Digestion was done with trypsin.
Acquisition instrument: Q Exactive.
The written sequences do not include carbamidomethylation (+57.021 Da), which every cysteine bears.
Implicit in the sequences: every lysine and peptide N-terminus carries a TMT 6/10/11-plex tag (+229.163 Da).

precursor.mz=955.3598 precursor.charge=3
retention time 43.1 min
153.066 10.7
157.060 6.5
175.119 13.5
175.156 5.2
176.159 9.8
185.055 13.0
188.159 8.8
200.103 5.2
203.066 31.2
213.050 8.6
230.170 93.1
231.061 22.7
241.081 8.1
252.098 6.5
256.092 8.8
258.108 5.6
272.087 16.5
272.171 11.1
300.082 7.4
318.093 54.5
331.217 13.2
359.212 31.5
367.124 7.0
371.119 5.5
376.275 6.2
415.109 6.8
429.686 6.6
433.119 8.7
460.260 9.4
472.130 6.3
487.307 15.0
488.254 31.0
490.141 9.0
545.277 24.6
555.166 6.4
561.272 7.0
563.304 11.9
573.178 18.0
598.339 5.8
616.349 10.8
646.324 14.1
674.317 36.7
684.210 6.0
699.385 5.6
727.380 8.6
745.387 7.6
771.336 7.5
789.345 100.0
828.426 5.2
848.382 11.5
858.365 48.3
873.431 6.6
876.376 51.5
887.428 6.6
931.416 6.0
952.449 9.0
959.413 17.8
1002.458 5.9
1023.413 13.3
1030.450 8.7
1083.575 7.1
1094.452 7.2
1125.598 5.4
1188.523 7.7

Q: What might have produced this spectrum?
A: EEGEDSM[+15.9949]AQEEKEET[+79.9663]GDDS[+79.9663]D
Posterior probability: 98%

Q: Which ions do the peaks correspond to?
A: [(200.103, "internal-AQ"), (203.066, "y2-H3PO4"), (230.170, "intact tag"), (231.061, "internal-DD"), (258.108, "internal-QE"), (318.093, "y3-H3PO4"), (331.217, "a1"), (359.212, "b1"), (433.119, "y4-H3PO4"), (460.260, "a2"), (487.307, "internal-EK"), (488.254, "b2"), (490.141, "y5-H3PO4"), (545.277, "b3"), (598.339, "internal-EEK-H2O"), (616.349, "internal-EEK"), (646.324, "a4"), (674.317, "b4"), (745.387, "internal-EEKE"), (771.336, "b5-H2O"), (789.345, "b5"), (848.382, "a6"), (858.365, "b6-H2O"), (876.376, "b6"), (959.413, "b7-CH4SO"), (1023.413, "b7"), (1030.450, "b8-CH4SO"), (1094.452, "b8")]

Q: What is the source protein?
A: WD repeat-containing protein 55 (WDR55, Q9H6Y2), residues 364 to 383.

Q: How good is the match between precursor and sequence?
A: Calculated m/z 955.3592 implies an error of +0.6 ppm.